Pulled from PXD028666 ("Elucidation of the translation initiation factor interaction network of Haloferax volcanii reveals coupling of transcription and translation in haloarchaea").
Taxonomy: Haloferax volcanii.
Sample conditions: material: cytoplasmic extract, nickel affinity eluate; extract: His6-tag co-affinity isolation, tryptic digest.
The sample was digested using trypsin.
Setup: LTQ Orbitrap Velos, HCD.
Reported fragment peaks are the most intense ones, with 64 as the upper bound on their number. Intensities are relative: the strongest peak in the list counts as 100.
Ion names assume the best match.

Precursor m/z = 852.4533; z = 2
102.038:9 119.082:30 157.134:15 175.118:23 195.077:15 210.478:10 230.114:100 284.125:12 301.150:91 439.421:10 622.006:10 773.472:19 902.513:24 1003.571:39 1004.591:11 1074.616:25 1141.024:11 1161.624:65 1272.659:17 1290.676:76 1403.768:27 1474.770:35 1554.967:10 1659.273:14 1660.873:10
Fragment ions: 175.118 [y1], 230.114 [b2], 284.125 [b3-NH3], 301.150 [b3], 773.472 [y7], 902.513 [y8], 1003.571 [y9], 1074.616 [y10], 1161.624 [y11], 1272.659 [y12-H2O], 1290.676 [y12], 1403.768 [y13], 1474.770 [y14]
Proposed peptides:
- TQAIESATEAAVMILR: high, 99%
PTMs: none
Chemical formula: C72H126N20O25S
Mass error: -0.2 ppm
Matched intensity: 78%
Backbone bonds with an ion: 9 of 15
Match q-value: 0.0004
Neutral mass: 1702.892 Da
Order not fixed by the main ion series: T1-Q2, A10-L15